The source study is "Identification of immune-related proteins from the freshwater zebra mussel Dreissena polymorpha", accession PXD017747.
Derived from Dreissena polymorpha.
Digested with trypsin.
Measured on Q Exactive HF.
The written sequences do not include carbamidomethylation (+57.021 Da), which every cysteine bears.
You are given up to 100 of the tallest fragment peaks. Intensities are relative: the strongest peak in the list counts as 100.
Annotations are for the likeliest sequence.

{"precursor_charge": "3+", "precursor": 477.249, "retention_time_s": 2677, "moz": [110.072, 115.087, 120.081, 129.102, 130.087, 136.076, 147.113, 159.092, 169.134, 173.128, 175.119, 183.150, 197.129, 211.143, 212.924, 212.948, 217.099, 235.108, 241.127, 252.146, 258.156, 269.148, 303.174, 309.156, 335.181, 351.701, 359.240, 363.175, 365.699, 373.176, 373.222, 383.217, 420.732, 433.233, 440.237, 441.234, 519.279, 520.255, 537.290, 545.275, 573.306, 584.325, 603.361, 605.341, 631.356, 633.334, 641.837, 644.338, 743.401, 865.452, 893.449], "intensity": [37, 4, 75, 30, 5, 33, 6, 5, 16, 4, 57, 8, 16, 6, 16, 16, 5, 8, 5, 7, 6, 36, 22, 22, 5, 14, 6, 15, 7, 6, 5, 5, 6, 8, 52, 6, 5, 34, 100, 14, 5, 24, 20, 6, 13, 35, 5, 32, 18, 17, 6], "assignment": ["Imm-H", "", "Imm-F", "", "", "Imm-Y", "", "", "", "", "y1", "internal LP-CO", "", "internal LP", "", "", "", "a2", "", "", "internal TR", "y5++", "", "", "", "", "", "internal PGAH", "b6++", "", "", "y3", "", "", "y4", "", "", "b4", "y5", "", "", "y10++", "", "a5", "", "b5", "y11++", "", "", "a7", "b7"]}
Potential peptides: {"FDTRLPYPGAHR": 0.99}
Mods: none; Calculated mass: 1428.7262 Da; Intensity explained: 62%; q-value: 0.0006; Protein match: Platelet-derived growth factor (PDGF) family profile domain-containing protein (DPMN_116218, A0A9D4QTC7); Taxon: Dreissena polymorpha; Observed mass: 1428.725 Da